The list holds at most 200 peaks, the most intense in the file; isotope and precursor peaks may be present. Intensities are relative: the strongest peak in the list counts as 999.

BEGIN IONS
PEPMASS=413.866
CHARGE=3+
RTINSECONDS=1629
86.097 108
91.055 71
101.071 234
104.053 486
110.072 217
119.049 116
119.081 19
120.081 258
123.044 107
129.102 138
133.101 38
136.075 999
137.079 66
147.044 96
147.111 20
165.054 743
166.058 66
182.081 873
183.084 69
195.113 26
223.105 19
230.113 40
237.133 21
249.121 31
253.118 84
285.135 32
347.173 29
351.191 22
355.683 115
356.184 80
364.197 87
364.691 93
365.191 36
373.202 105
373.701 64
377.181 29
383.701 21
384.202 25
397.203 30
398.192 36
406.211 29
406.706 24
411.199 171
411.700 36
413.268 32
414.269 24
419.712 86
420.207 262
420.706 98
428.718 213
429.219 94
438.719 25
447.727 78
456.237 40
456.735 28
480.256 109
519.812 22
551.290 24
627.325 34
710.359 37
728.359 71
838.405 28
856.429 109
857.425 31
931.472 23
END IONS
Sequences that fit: {"KDVHFTQMAY": "almost certain, 99%"}
PTMs: none | Formula: C56H82N14O16S | Monoisotopic mass: 1238.5754 Da | Bonds covered: 6 of 9 | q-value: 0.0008 | Protein's organism: Saccharomyces cerevisiae | Termini: one end was not made by the enzyme | Order not fixed by the main ion series: K1-H4
Fragment assignments: 136.075 -> imm(Y) | 182.081 -> y1+ | 104.053 -> imm(M) | 420.207 -> b7-NH3++ | 120.081 -> imm(F) | 101.071 -> imm(Q) | 110.072 -> imm(H) | 428.718 -> b7++ | 355.683 -> b6-H2O++ | 480.256 -> b4+ | 856.429 -> b7+ | 420.706 -> b7-NH3++ iso1 | 429.219 -> b7++ iso1 | 364.691 -> b6++ | 419.712 -> b7-H2O++ | 253.118 -> y2+ | 356.184 -> b6-H2O++ iso1 | 183.084 -> y1+ iso1 | 137.079 -> imm(Y) iso1 | 230.113 -> TQ internal | 710.359 -> b6-H2O+ | 365.191 -> b6++ iso1 | 627.325 -> b5+ | 285.135 -> HF internal | 249.121 -> FT internal | 377.181 -> FTQ internal | 384.202 -> VHF internal | 237.133 -> VH internal

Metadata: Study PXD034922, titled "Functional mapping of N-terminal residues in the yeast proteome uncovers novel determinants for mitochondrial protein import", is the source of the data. Organism(s): Saccharomyces cerevisiae. Experimental condition: strain: BY4741; material: cells; genotype: ARD1-protein A tagged; treatment: bait Ard1p (NatA); extract: IgG affinity purification of translating ribosomes (sel-TRAP). Proteolytic enzyme: trypsin. The measurements used Q Exactive as the mass spectrometer and HCD for fragmentation.